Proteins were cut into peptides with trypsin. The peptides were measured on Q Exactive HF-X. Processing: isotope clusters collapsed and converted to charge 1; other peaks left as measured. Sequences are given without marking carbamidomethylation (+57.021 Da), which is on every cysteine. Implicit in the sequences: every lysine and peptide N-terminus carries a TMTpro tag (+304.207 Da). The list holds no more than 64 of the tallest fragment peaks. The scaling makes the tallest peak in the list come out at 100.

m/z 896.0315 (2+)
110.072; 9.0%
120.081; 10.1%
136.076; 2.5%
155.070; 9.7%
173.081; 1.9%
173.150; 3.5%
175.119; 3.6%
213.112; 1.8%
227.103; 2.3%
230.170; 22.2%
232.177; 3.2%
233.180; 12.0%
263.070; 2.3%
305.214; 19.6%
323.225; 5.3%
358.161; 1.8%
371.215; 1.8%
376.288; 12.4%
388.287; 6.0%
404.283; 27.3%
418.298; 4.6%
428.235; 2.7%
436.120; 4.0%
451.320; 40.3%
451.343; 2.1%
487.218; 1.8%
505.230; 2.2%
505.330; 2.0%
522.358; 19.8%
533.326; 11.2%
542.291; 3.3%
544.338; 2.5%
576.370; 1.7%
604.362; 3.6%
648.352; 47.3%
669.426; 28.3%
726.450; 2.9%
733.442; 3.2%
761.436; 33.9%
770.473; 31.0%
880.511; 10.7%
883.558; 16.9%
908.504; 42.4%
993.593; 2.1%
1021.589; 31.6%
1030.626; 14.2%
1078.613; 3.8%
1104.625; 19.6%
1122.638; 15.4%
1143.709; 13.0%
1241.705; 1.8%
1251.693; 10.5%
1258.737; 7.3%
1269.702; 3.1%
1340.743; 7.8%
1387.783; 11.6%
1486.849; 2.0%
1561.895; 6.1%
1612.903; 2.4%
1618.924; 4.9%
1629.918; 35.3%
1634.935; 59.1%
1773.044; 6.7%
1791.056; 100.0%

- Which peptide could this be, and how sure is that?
  VEDLFLTFAK
Match confidence: high, 99%

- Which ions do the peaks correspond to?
  451.320 [y1 +K] | 522.358 [y2 +A] | 669.426 [y3 +F] | 770.473 [y4 +T] | 883.558 [y5 +L] | 1030.626 [y6 +F] | 1143.709 [y7 +L] | 1258.737 [y8 +D] | 1387.783 [y9 +E] | 404.283 [b1 +V] | 533.326 [b2 +E] | 648.352 [b3 +D] | 761.436 [b4 +L] | 908.504 [b5 +F] | 1021.589 [b6 +L] | 1122.638 [b7 +T] | 1269.702 [b8 +F] | 1340.743 [b9 +A] | 1241.705 [y8-NH3] | 1104.625 [b7-H2O] | 1251.693 [b8-H2O] | 376.288 [a1] | 505.330 [a2] | 733.442 [a4] | 880.511 [a5] | 993.593 [a6] | 1791.056 [precursor] | 358.161 [internal-EDL] | 505.230 [internal-EDLF] | 120.081 [immonium F] | 305.214 [intact tag]